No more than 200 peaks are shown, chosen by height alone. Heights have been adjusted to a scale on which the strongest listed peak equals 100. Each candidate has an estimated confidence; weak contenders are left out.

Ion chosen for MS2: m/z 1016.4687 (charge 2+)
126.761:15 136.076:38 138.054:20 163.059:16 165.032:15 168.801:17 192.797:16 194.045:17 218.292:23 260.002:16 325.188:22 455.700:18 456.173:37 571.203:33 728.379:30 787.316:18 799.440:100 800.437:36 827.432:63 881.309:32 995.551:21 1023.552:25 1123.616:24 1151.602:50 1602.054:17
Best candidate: SELRNQVPVQPDQDDYE, probability 90%
Molecular formula: C85H130N24O34; Precursor mass error: +2.3 ppm; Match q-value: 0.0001; Protein match: Histone chaperone domain-containing protein (AFUA_2G14330, Q4X087); Residues: 37-53
Fragment assignments: 799.440: a7, 827.432: b7, 1151.602: b10, 136.076: imm(Y), 456.173: PDQD internal, 800.437: a7 iso1, 881.309: y7, 1023.552: b9, 1123.616: a10, 325.188: QVP internal, 995.551: a9

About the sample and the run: Sample conditions: material: conidial surface peptides (trypsin shaving); medium: potato dextrose agar. Proteins were subjected to digestion with trypsin. The experiment used Q Exactive HF as its mass spectrometer.